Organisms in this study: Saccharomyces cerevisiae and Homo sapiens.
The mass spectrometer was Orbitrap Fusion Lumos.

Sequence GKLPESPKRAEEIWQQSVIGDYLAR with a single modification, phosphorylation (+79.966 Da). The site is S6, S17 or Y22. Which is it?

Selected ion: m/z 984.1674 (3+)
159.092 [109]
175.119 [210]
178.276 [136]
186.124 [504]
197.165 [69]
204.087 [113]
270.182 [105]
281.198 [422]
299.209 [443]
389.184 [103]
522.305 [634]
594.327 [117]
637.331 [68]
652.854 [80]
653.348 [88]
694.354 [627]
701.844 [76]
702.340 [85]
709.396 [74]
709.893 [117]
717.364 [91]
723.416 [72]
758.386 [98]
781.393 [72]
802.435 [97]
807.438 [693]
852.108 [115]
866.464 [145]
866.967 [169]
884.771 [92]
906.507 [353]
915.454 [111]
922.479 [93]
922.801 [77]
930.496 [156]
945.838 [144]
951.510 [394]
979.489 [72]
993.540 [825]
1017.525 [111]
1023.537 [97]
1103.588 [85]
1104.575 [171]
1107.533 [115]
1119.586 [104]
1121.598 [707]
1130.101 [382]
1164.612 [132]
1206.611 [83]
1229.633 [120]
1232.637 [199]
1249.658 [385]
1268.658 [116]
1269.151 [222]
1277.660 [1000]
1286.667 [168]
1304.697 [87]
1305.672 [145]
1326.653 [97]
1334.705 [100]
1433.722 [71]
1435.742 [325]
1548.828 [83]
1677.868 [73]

The modification sits at S6, so the peptide is GKLPES[Phospho]PKRAEEIWQQSVIGDYLAR. Modification at S6 explains y9 at 993.540, y19++ at 1130.101 and y11 at 1249.658; modification at S17 does not. The ion evidence from y4 at 522.305, y7 at 807.438 and y9 at 993.540 matches a modified S6 and not a modification on Y22.

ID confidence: high
Fragment assignments:
159.092,immonium W
175.119,y1
186.124,b2
270.182,internal VIG
281.198,b3-H2O
299.209,b3
522.305,y4
594.327,b6-H3PO4
637.331,y5
652.854,b12-H3PO4++
653.348,b12-H3PO4++ iso1
694.354,y6
701.844,b12++
702.340,b12++ iso1
709.396,b13-H3PO4++
709.893,b13-H3PO4++ iso1
758.386,b13++
802.435,b14-H3PO4++
807.438,y7
866.464,b15-H3PO4++
866.967,b15-H3PO4++ iso1
884.771,y22+++
906.507,y8
915.454,b15++
930.496,b16-H3PO4++
951.510,precursor-H3PO4+++
979.489,b16++
993.540,y9
1017.525,y17++
1023.537,b18-H3PO4++
1103.588,y10-H2O
1104.575,y10-NH3
1121.598,y10
1130.101,y19++
1164.612,y20-H3PO4++
1232.637,y11-NH3
1249.658,y11
1277.660,y22-H3PO4++
1304.697,b12-H3PO4
1326.653,y22++
1435.742,y12
1548.828,y13
1677.868,y14